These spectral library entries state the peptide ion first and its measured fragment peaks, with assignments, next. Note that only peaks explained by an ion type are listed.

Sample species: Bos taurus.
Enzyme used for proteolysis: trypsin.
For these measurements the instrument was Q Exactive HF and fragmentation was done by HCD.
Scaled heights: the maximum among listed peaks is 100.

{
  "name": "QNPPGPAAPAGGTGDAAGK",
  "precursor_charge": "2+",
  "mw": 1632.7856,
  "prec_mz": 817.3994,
  "Mz": [129.102,147.113,204.134,225.100,243.111,275.173,346.207,349.189,394.210,647.831,696.347,716.344,808.894,901.438,1140.569,1197.576,1294.650,1391.691],
  "abundance": [5,4,4,5,8,7,4,14,5,7,100,4,4,23,6,5,11,9],
  "annotation": ["y1-H2O","y1","y2","b2-H2O","b2","y3","y4","int PPGP","int PGPAA","y16 2+","y17 2+","b8-NH3","prec-NH3 2+","b10","y14","y15","y16","y17"]
}
Confidence: 0.99

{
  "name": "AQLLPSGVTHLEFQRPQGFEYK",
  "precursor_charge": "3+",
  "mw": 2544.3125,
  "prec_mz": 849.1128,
  "Mz": [110.071,120.080,129.102,136.074,147.113,183.076,200.103,242.115,313.187,341.183,650.348,868.410,890.445,968.482,1012.011,1051.509,1052.025,1060.537,1117.075,1117.572,1428.698,1541.762,1542.767,1678.821],
  "abundance": [6,6,7,6,10,18,100,6,62,7,8,6,8,19,7,7,9,73,7,15,12,7,9,6],
  "annotation": ["imm. H","imm. F","y1-H2O","imm. Y","y1","b2-NH3","b2","int PSG","b3","int PSGV","b7-NH3","y7","y14 2+","y16 2+","y17 2+","y18-H2O 2+","y18-NH3 2+","y18 2+","y19 2+","y19 2+ 13C","y11","y12","y12 13C","y13"]
}
Confidence: 0.99

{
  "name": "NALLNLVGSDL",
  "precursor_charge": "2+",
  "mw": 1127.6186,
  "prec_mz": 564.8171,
  "Mz": [127.049,132.102,145.060,157.097,158.092,175.071,185.056,185.129,185.165,186.087,200.141,203.066,213.161,228.134,229.116,242.077,244.130,247.129,260.088,271.177,281.162,282.144,299.171,316.147,327.204,334.159,341.219,359.157,373.172,391.183,412.252,440.288,454.305,472.242,490.255,498.306,509.270,526.297,603.331,622.356,639.381,721.429,738.449],
  "abundance": [10,39,8,6,43,10,8,5,8,59,12,25,8,44,19,68,4,100,38,18,7,12,96,4,15,11,42,16,35,13,23,7,8,13,10,6,25,34,3,31,61,8,6],
  "annotation": ["int GS-H2O","y1","int GS","int VG","a2","int SD-CO","int SD-H2O","int AL","int LV-CO","b2","int LN-CO","int SD","int LV","int LN","y2-H2O","int GSD-H2O","int VGS","y2","int GSD","a3","b3-H2O","b3-NH3","b3","y3-H2O","int NLV","y3","int LLN","int VGSD","y4-H2O","y4","b4","int LNLV","int LLNL","y5-H2O","y5","a5","b5-NH3","b5","y6","b6-NH3","b6","b7-NH3","b7"]
}
Confidence: 0.99